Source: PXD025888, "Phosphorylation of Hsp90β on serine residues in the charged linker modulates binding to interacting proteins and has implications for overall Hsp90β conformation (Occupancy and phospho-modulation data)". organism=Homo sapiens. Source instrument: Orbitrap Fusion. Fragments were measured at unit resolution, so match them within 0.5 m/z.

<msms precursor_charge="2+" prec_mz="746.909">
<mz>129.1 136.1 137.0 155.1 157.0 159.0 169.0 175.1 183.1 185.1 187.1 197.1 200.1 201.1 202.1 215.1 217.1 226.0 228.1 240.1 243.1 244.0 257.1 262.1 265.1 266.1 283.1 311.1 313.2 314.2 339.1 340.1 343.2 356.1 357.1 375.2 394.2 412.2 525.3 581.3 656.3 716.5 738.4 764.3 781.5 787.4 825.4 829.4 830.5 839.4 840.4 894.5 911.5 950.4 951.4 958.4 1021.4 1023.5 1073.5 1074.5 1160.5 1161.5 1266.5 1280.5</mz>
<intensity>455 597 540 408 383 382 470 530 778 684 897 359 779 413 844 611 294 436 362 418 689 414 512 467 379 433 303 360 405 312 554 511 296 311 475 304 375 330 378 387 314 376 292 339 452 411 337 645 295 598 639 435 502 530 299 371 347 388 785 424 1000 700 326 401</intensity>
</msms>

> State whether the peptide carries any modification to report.
Yes, the peptide has a heavy SILAC label on K12.

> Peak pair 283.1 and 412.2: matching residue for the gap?
It works out to 129.1, which fits glutamate (E) (residue mass 129.0).

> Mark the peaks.
y1 = 155.1, y2 = 283.1, y3 = 412.2, y4 = 525.3, y6 = 781.5, y7 = 894.5, y8 = 1023.5, b2 = 228.1, b3 = 357.1, b7 = 840.4, y2-H2O = 265.1, b3-H2O = 339.1, b5-H2O = 581.3, a2 = 200.1

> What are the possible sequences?
QVELELQQIEQK(+8.01)
Confidence in the match: 99%

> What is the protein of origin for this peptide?
Vacuolar protein sorting-associated protein 52 homolog (VPS52, Q8N1B4), residues 86 to 97.

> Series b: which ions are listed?
b2, b3 and b7.

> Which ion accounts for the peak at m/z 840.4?
The peak at m/z 840.4 is assigned to b7, which represents the first 7 residues (QVELELQ), charge 1+.

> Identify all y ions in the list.
y1, y2, y3, y4, y6, y7 and y8.